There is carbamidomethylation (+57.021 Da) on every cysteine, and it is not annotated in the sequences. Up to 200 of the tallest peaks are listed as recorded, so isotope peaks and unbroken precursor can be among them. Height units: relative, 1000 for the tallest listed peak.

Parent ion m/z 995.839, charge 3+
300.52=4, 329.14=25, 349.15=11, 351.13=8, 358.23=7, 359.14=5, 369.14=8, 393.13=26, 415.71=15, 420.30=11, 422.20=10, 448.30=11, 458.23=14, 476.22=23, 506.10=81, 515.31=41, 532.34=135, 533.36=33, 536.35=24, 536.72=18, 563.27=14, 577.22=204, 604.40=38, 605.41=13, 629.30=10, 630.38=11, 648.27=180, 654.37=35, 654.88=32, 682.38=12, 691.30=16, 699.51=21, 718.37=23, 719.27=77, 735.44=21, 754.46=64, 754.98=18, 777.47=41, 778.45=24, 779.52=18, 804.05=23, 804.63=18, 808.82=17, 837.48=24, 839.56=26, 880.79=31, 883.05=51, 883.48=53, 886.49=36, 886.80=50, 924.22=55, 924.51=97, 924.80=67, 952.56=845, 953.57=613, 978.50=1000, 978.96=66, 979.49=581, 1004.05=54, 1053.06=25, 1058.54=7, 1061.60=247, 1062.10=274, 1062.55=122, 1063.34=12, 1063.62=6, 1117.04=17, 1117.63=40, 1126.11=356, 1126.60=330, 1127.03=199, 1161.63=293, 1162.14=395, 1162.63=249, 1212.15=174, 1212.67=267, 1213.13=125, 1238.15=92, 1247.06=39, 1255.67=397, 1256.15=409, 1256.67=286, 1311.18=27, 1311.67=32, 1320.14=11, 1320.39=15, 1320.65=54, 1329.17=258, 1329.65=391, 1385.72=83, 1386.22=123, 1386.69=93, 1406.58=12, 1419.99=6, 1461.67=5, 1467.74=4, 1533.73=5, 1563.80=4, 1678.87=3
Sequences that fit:
- SQIFSTAEDNQSAVTVHVLQGERELAR 0.99
Order not shown by the fragments: S1-Q2, N10-Q11, T15-V16, H17-R27
Peak identities:
y23^2: 1255.67
y24^2: 1329.65
y20^2: 1126.11
y21^2: 1161.63
y19^2: 1061.60
y22^2: 1212.15
y25^3: 924.51
y25^2: 1385.72
y13^2: 754.46
y18^2: 1004.05
y16^2: 883.05
y11^2: 654.37
y15^2: 839.56
b3: 329.14
y23^3: 837.48
b7-NH3: 718.37
y14^2: 804.05
b4: 476.22
b7: 735.44

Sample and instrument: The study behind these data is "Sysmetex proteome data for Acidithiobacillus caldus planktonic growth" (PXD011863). The analysed material came from Acidithiobacillus caldus. Experimental condition: material: planktonic cells. Enzyme used for proteolysis: trypsin. For these measurements the instrument was LTQ Orbitrap Elite. Fragment tolerance: 0.5 m/z.